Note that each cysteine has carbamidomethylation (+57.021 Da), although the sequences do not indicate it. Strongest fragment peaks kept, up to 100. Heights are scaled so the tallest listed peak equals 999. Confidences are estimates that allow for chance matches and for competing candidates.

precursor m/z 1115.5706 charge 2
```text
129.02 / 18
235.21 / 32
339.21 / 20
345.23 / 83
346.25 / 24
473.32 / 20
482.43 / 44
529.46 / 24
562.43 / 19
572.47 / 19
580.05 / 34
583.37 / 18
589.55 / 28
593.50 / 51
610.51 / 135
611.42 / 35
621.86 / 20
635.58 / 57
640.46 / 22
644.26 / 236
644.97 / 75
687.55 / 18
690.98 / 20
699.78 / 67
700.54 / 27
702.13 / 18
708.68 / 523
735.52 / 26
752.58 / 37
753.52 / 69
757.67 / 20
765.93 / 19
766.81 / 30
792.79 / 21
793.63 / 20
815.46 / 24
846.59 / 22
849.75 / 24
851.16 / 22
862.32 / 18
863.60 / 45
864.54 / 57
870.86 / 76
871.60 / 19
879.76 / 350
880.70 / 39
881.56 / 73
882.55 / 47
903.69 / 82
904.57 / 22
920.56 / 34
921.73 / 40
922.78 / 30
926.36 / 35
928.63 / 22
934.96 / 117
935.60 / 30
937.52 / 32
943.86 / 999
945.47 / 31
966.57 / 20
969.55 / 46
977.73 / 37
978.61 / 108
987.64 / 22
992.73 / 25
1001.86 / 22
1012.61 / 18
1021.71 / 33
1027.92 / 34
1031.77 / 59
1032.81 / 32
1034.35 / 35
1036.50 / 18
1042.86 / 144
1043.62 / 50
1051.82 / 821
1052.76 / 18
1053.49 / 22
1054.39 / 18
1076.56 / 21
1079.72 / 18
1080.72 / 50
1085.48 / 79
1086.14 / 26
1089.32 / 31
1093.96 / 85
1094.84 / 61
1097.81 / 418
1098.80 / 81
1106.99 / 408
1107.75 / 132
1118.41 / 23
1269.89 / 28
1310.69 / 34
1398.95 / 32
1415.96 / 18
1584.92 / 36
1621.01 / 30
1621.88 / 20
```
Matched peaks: 610.51 -> y5; 863.60 -> y7; 920.56 -> y8; 644.26 -> y11^2; 708.68 -> y12^2; 879.76 -> y16^2; 943.86 -> y18^2; 345.23 -> b4; 815.46 -> b10; 1310.69 -> b14; 1042.86 -> b21^2; 846.59 -> y7-NH3; 903.69 -> y8-NH3; 1584.92 -> y14-NH3; 926.36 -> b11-H2O; 934.96 -> y18-H2O^2 or y18-NH3^2; 1106.99 -> precursor-H2O^2; 904.57 -> y8-NH3 iso1
Match: GTADGAGVADETHQGPRPPLRK, confident, 99%
Mods: none | Elemental formula: C93H152N32O32 | Theoretical neutral mass: 2229.1250 Da | Error: +0.7 ppm | Intensity explained: 45% | Bond coverage: 8 of 21 | Order not shown by the fragments: G1-D4, G5-A6, G7-D10, T12-Q14, P16-R17, P18-R21

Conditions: The sample is from Toxoplasma gondii. Cryo-EM structures of the Toxoplasma gondii conoid complexes were determined and conoid proteins identified. Proteomics of isolated conoid preparations (gel-separated, pooled sections) supported protein identification; a single run is deposited. Protease: trypsin. These spectra were measured on Orbitrap Eclipse. Low-resolution MS/MS; allow 0.5 m/z on fragment masses.